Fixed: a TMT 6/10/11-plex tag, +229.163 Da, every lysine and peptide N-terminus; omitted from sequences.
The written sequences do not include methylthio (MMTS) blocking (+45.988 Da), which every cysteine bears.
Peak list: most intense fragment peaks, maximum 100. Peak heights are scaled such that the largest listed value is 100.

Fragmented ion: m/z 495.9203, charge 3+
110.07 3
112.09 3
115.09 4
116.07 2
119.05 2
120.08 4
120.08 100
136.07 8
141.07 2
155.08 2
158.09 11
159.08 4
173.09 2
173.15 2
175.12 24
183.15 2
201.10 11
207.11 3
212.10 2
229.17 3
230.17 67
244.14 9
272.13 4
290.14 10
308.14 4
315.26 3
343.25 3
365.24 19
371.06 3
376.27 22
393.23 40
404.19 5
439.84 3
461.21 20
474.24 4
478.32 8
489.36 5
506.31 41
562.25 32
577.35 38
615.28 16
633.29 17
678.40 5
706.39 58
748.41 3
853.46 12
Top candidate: YLAEFATGNDR
Confidence: 0.99
Modifications: only the fixed ones | Chemical formula: C63[13C]4H101N16[15N]O21 | Calculated mass: 1484.7462 Da | Error: -4.8 ppm | Matched intensity: 86% | Bond coverage: 10 of 10
Peak labels:
112.09	imm. R-NH3
120.08	imm. F
136.07	imm. Y
141.07	internal TG-H2O
155.08	internal AT-H2O
158.09	y1-NH3
159.08	internal TG
173.09	internal AT
175.12	y1
230.17	whole tag
272.13	y2-H2O
290.14	y2
308.14	y6-H2O++
365.24	a1
393.23	b1
404.19	y3
461.21	y4
478.32	a2
506.31	b2
562.25	y5
577.35	b3
615.28	y6-H2O
633.29	y6
678.40	a4
706.39	b4
853.46	b5

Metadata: Organisms in this study: Mus musculus and Rattus norvegicus. Digested with trypsin. Instrument used: Q Exactive HF.